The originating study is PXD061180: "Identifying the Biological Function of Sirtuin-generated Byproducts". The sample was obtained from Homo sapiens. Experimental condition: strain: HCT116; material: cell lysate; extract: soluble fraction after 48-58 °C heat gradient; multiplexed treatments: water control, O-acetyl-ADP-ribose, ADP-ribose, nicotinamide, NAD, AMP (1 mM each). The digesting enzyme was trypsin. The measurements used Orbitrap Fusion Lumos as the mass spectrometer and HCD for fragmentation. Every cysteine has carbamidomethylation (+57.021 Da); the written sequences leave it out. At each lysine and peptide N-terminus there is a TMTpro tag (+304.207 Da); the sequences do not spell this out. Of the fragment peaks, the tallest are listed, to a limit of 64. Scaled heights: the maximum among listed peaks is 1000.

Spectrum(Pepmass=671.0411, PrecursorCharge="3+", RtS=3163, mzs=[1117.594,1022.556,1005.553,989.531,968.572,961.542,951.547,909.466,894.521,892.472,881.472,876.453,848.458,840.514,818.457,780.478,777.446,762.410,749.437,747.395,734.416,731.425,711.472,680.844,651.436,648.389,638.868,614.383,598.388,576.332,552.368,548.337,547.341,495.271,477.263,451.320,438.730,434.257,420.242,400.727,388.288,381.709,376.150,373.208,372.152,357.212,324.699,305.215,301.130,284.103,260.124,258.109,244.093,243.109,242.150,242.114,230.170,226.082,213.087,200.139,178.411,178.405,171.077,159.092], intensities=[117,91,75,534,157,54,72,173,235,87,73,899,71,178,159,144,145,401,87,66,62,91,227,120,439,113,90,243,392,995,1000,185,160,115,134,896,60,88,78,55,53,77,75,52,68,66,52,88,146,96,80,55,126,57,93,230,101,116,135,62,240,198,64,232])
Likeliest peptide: DGVWNLQNEVTK - 99%
Calculated monoisotopic mass: 2010.1031 Da | Share of listed intensity explained: 61% | Bond coverage: 11 of 11 | Protein match: Pre-mRNA-processing-splicing factor 8 (PRPF8, Q6P2Q9) | Protein's organism: Homo sapiens
Fragment assignments:
m/z 159.092: W immonium
m/z 226.082: internal NE-H2O
m/z 242.150: internal LQ
m/z 243.109: internal QN
m/z 244.093: internal NE
m/z 301.130: internal WN
m/z 305.215: tag ion
m/z 372.152: internal QNE
m/z 420.242: b1
m/z 451.320: y1
m/z 477.263: b2
m/z 548.337: a3
m/z 552.368: y2
m/z 576.332: b3
m/z 651.436: y3
m/z 734.416: a4
m/z 762.410: b4
m/z 780.478: y4
m/z 848.458: a5
m/z 876.453: b5
m/z 894.521: y5
m/z 961.542: a6
m/z 989.531: b6
m/z 1005.553: y6-NH3
m/z 1117.594: b7